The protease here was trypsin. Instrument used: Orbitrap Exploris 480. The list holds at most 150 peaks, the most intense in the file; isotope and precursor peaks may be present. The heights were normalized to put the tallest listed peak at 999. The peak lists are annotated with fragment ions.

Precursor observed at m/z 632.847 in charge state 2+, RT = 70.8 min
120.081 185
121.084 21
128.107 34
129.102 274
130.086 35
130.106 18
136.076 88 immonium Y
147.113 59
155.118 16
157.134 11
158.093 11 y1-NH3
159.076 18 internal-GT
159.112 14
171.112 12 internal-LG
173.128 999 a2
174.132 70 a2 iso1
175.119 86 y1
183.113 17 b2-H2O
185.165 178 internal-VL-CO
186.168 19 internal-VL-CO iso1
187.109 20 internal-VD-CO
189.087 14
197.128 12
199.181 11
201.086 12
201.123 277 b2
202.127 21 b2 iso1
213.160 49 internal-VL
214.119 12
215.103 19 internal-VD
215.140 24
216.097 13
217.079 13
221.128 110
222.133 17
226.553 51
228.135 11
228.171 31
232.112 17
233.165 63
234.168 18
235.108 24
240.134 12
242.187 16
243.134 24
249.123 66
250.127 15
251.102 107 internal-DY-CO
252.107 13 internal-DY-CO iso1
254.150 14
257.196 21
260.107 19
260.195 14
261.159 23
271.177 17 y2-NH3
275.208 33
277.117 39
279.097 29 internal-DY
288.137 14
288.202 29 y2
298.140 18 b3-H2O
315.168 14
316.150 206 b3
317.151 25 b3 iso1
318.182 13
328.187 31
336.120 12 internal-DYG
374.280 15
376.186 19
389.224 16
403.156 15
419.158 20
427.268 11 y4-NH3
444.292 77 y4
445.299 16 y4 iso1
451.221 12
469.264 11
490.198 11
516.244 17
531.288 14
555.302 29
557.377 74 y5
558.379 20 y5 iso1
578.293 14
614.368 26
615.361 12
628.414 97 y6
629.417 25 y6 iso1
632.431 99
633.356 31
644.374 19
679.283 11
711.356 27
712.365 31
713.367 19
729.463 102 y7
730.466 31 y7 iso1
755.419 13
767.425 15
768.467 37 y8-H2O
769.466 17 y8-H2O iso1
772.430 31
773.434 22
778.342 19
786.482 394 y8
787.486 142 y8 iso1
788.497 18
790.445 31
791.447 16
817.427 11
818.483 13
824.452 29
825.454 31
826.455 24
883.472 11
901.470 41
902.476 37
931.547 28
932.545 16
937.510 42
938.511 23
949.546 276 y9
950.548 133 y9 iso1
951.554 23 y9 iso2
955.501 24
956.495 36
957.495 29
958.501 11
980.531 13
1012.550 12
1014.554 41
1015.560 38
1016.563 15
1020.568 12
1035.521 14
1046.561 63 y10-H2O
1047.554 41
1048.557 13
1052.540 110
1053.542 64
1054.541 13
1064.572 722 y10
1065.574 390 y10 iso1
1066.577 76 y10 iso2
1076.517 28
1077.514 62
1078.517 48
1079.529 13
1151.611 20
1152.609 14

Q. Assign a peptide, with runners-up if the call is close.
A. TVDYGTALGVLR
Assignment confidence: confident, 99%

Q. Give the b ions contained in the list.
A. b2 and b3.